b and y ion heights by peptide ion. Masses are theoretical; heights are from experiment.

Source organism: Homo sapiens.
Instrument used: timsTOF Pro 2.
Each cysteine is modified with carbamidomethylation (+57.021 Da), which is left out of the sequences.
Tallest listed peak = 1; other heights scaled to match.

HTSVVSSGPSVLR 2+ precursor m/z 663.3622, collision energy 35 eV
#1 239.1139(0.50) "b2"
#2 425.2143(0.79) "b4"
#3 524.2827(1.00) "b5"
#4 715.4097(0.49) "y7"
#5 802.4418(0.84) "y8"
#6 901.5101(0.78) "y9"
#7 1000.5786(0.25) "y10"
#8 1038.5215(0.60) "b11"
#9 1087.6106(0.51) "y11"
#10 1188.6583(0.34) "y12"

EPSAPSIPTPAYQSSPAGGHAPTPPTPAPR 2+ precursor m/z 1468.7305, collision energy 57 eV
#1 440.2616(0.84) "y4"
#2 682.3406(1.00) "b7"
#3 735.4148(0.85) "y7"
#4 880.4411(0.47) "b9"
#5 933.5153(0.07) "y9"
#6 1004.5524(0.54) "y10"
#7 1048.5310(0.64) "b11"
#8 1597.8081(0.55) "y17"

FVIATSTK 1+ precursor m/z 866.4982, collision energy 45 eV
#1 247.1441(0.54) "b2"
#2 335.1925(0.59) "y3"
#3 360.2282(0.70) "b3"
#4 436.2402(0.58) "y4"
#5 507.2773(1.00) "y5"
#6 532.3130(0.52) "b5"
#7 619.3450(0.22) "b6"
#8 620.3614(0.30) "y6"
#9 719.4298(0.57) "y7"

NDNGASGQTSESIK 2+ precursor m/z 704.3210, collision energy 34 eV
#1 401.1415(0.41) "b4"
#2 563.3035(0.44) "y5"
#3 664.3512(0.65) "y6"
#4 849.4312(0.42) "y8"
#5 936.4633(1.00) "y9"
#6 1007.5004(0.58) "y10"
#7 1064.5219(0.52) "y11"
#8 1178.5648(0.46) "y12"

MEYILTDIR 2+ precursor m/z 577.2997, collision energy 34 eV
#1 261.0904(0.25) "b2"
#2 288.2030(0.59) "y2"
#3 403.2299(0.50) "y3"
#4 424.1537(0.44) "b3"
#5 504.2776(1.00) "y4"
#6 537.2377(0.14) "b4"
#7 617.3617(0.42) "y5"
#8 650.3218(0.29) "b5"
#9 730.4457(0.40) "y6"
#10 893.5091(0.89) "y7"
#11 1022.5517(0.44) "y8"

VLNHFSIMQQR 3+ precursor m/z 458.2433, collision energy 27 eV
#1 303.1775(0.47) "y2"
#2 327.2027(0.79) "b3"
#3 338.1840(0.92) "y5 2+"
#4 349.6847(0.96) "b6 2+"
#5 431.2361(1.00) "y3"
#6 464.2616(0.69) "b4"
#7 523.7637(0.85) "y8 2+"
#8 562.2766(0.64) "y4"
#9 580.7851(0.73) "y9 2+"
#10 611.3300(0.82) "b5"
#11 675.3607(0.74) "y5"
#12 698.3621(0.58) "b6"
#13 762.3927(0.60) "y6"
#14 811.4461(0.45) "b7"
#15 909.4611(0.26) "y7"
#16 942.4866(0.53) "b8"
#17 1046.5200(0.27) "y8"

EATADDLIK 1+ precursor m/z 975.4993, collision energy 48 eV
#1 373.1718(0.43) "b4"
#2 373.2809(1.00) "y3"
#3 488.3079(0.55) "y4"
#4 603.2256(0.44) "b6"
#5 603.3348(0.28) "y5"

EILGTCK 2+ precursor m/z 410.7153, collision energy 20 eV
#1 243.1339(0.30) "b2"
#2 307.1435(0.36) "y2"
#3 408.1911(0.35) "y3"
#4 465.2126(0.65) "y4"
#5 578.2966(1.00) "y5"
#6 674.3178(0.23) "b6"
#7 691.3807(0.27) "y6"

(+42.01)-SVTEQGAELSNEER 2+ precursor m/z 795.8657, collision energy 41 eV
#1 304.1616(1.00) "y2"
#2 547.2471(0.57) "y4"
#3 634.2791(0.76) "y5"
#4 747.3632(0.33) "y6"
#5 876.4058(0.67) "y7"
#6 947.4429(0.36) "y8"
#7 1004.4644(0.80) "y9"
#8 1044.4844(0.29) "b10"
#9 1132.5229(0.58) "y10"
#10 1261.5656(0.64) "y11"

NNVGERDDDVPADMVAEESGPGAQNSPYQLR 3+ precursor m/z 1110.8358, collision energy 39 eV
#1 288.2030(0.88) "y2"
#2 416.2616(0.85) "y3"
#3 615.8149(0.89) "y11 2+"
#4 670.3267(1.00) "b6"
#5 676.3777(0.56) "y5"
#6 687.8417(0.82) "y13 2+"
#7 763.4097(0.25) "y6"
#8 814.3545(0.88) "b15 2+"
#9 849.8730(0.60) "b16 2+"
#10 877.4526(0.14) "y7"
#11 914.3943(0.29) "b17 2+"
#12 978.9156(0.69) "b18 2+"
#13 1005.5112(0.55) "y8"
#14 1015.4075(0.35) "b9"
#15 1050.9424(0.66) "b20 2+"
#16 1076.5483(0.38) "y9"
#17 1114.4760(0.90) "b10"
#18 1163.4980(0.38) "b23 2+"
#19 1284.5488(0.86) "b25 2+"
#20 1328.0648(0.73) "b26 2+"
#21 1374.6760(0.08) "y13"
#22 1503.7186(0.27) "y14"
#23 1522.1521(0.51) "b29 2+"

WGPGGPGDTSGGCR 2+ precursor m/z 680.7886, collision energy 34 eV
#1 449.1925(0.78) "y4"
#2 536.2245(1.00) "y5"
#3 637.2722(0.60) "y6"
#4 752.2992(0.88) "y7"
#5 906.3734(0.77) "y9"
#6 963.3949(0.34) "y10"
#7 1117.4691(0.72) "y12"

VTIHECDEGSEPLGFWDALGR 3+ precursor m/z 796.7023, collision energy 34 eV
#1 531.2885(0.62) "y5"
#2 566.3009(0.58) "y10 2+"
#3 629.2562(0.88) "b11 2+"
#4 630.8222(1.00) "y11 2+"
#5 717.3679(0.80) "y6"
#6 734.3246(0.73) "b13 2+"
#7 740.3396(0.49) "b6"
#8 855.3665(0.88) "b7"
#9 864.4363(0.38) "y7"
#10 921.4577(0.76) "y8"
#11 984.4091(0.37) "b8"
#12 1022.4413(0.33) "b18 2+"
#13 1034.5417(0.91) "y9"
#14 1128.4626(0.68) "b10"
#15 1131.5946(0.37) "y10"
#16 1257.5052(0.25) "b11"